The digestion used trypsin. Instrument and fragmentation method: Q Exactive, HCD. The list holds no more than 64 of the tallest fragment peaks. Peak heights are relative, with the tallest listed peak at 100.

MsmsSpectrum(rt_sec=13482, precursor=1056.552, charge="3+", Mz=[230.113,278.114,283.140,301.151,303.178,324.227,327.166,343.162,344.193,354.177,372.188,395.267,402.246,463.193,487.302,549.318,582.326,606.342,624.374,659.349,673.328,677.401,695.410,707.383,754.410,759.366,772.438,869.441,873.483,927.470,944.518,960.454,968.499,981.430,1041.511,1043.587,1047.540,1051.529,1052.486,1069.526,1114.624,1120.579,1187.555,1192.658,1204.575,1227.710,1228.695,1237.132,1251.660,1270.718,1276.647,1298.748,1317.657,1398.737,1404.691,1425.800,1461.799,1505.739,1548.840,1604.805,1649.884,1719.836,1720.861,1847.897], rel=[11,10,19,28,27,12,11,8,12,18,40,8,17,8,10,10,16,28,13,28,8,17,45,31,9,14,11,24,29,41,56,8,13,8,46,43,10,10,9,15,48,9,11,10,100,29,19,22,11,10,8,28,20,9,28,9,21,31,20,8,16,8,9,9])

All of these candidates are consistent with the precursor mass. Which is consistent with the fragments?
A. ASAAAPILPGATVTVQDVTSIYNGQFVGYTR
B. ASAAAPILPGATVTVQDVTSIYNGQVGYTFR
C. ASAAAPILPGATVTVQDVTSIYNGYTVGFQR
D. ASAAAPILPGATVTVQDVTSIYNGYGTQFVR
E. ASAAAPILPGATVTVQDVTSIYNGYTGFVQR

ASAAAPILPGATVTVQDVTSIYNGYTGFVQR, listed as E. Matched b and y ions: 16 for A, 16 for B, 19 for C, 18 for D and 21 for E.

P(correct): 99%
Fragment matches:
| m/z | ion |
|---|---|
| 230.113 | b3 |
| 278.114 | internal YN |
| 283.140 | b4-H2O |
| 301.151 | b4 |
| 303.178 | y2 |
| 324.227 | internal PIL |
| 327.166 | internal PGAT |
| 343.162 | internal VQD |
| 344.193 | a5 |
| 354.177 | b5-H2O |
| 372.188 | b5 |
| 395.267 | internal APIL |
| 402.246 | y3 |
| 549.318 | y4 |
| 582.326 | b7 |
| 606.342 | y5 |
| 677.401 | b8-H2O |
| 695.410 | b8 |
| 707.383 | y6 |
| 927.470 | y8 |
| 1041.511 | y9 |
| 1187.555 | y10-NH3 |
| 1204.575 | y10 |
| 1237.132 | y23++ |
| 1317.657 | y11 |
| 1398.737 | y26++ |
| 1404.691 | y12 |
| 1505.739 | y13 |
| 1604.805 | y14 |
| 1719.836 | y15 |
| 1847.897 | y16 |